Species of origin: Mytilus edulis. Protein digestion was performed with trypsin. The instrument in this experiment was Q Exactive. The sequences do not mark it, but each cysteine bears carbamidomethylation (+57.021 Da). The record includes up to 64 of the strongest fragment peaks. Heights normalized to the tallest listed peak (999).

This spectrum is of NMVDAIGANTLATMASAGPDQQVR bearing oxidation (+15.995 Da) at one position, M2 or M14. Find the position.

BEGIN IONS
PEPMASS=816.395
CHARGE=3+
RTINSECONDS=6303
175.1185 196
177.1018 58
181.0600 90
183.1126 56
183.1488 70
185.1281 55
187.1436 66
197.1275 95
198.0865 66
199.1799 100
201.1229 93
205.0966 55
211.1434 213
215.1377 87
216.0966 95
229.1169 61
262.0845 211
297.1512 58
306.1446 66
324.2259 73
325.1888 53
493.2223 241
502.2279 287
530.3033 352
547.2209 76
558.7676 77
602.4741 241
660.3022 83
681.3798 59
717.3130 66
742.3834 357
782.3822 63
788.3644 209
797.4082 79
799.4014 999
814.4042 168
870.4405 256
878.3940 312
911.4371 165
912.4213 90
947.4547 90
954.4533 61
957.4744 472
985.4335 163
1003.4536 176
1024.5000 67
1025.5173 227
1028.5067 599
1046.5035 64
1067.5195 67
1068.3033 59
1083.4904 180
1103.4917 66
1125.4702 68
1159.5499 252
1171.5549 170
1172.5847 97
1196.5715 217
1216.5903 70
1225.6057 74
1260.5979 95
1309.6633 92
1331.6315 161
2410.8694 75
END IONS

Supporting ion data: b2 at 262.0845, b8 at 788.3644 and y11 at 1159.5499. Fit: M2, not M14. Site = M2; peptide = NM(ox)VDAIGANTLATMASAGPDQQVR.

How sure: 99%
Fragment matches: 799.4014 y7, 1028.5067 y10, 957.4744 y9, 742.3834 y6, 530.3033 y4, 870.4405 y8, 1159.5499 y11, 262.0845 b2, 788.3644 b8, 175.1185 y1, 1003.4536 b10, 985.4335 b10-H2O, 1331.6315 y13, 1260.5979 y12, 197.1275 int. TL-H2O, 216.0966 int. NT, 215.1377 int. TL, 660.3022 b6, 547.2209 b5, 198.0865 b2-CH4SO, 717.3130 b7, 187.1436 int. TL-CO, 782.3822 y7-NH3, 185.1281 int. AI